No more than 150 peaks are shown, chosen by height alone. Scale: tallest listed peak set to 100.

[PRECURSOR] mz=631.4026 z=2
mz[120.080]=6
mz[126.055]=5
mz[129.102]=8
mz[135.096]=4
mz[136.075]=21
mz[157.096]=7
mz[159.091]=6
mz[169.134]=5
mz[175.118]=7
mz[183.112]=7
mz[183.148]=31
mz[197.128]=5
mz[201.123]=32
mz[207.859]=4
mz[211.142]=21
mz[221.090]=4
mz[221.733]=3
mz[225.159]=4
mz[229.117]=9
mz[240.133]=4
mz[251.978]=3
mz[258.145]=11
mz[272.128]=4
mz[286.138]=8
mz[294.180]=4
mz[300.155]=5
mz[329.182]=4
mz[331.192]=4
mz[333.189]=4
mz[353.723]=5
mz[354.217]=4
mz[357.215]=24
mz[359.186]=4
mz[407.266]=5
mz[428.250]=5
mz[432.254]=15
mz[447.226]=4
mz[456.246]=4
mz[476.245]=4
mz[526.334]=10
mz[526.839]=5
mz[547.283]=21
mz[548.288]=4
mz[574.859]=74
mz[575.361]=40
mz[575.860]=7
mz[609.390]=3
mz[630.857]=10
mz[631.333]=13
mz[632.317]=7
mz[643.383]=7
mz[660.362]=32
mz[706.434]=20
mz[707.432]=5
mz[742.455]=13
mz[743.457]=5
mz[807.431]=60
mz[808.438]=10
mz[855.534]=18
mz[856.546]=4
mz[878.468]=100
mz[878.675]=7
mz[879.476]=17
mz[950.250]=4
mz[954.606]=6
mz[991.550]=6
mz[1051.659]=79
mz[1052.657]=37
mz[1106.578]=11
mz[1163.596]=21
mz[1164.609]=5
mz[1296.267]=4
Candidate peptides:
- LPPVIVIQLNR | 99%
Share of listed intensity explained: 38%
Backbone bonds with an ion: 7 of 10
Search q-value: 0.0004
Taxon: Caenorhabditis elegans
Measured neutral mass: 1260.791 Da
Order taken from the database: I7-N10
What each peak is: 175.118 -> y1 | 183.148 -> a2 | 211.142 -> b2 | 294.180 -> internal PPV | 407.266 -> b4 | 526.334 -> y9 2+ | 526.839 -> y9 2+ isotope | 574.859 -> y10 2+ | 575.361 -> y10 2+ isotope | 575.860 -> y10 2+ 2nd isotope | 643.383 -> y5 | 742.455 -> y6 | 743.457 -> y6 isotope | 855.534 -> y7 | 954.606 -> y8 | 1051.659 -> y9 | 1052.657 -> y9 isotope

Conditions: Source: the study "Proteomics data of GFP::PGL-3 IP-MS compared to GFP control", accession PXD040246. The sample material stems from Caenorhabditis elegans. Conditions of this sample: material: embryos; treatment: heat stress (26 °C); extract: GFP-Trap immunoprecipitation. Proteins were cut into peptides with trypsin. Recorded with HCD fragmentation (instrument: Orbitrap Exploris 480).